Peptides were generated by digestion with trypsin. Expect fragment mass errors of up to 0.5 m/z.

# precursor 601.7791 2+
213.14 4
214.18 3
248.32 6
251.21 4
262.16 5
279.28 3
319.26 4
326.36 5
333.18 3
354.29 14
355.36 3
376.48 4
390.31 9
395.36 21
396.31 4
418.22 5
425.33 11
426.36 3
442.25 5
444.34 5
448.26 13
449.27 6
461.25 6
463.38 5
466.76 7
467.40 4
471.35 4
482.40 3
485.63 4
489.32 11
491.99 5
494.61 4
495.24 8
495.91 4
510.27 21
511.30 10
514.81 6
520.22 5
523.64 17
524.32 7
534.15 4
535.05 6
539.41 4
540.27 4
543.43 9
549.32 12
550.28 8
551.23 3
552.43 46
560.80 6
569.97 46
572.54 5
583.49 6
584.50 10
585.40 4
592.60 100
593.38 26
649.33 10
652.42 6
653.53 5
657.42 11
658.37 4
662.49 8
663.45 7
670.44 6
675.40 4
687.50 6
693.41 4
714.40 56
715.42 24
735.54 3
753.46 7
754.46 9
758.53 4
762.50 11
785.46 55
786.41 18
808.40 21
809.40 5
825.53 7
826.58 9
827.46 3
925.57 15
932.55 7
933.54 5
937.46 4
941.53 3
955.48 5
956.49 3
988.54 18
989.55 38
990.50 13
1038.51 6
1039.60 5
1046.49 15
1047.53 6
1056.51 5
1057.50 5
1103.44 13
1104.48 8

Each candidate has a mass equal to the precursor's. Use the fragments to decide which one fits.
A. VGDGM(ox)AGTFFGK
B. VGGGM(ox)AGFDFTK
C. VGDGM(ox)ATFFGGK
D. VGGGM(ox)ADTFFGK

Answer B: VGGGM(ox)AGFDFTK. Matches among the b and y ions: 5 for A, 21 for B, 5 for C and 14 for D.

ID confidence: 99%
Fragment matches: 248.32 (y2); 390.31 (a5); 395.36 (y3); 396.31 (y3+i); 418.22 (b5); 461.25 (a6); 471.35 (b6-H2O); 489.32 (b6); 495.24 (y9^2); 510.27 (y4); 543.43 (y11-H2O^2); 552.43 (y11^2); 592.60 (prec-H2O^2); 657.42 (y5); 658.37 (y5+i); 675.40 (b8-H2O); 693.41 (b8); 714.40 (y6); 715.42 (y6+i); 785.46 (y7); 786.41 (y7+i); 808.40 (b9); 809.40 (b9+i); 932.55 (y8); 933.54 (y8+i); 937.46 (b10-H2O); 955.48 (b10); 956.49 (b10+i); 989.55 (y9); 990.50 (y9+i); 1038.51 (b11-H2O); 1039.60 (b11-H2O+i); 1046.49 (y10); 1047.53 (y10+i); 1056.51 (b11); 1103.44 (y11); 1104.48 (y11+i)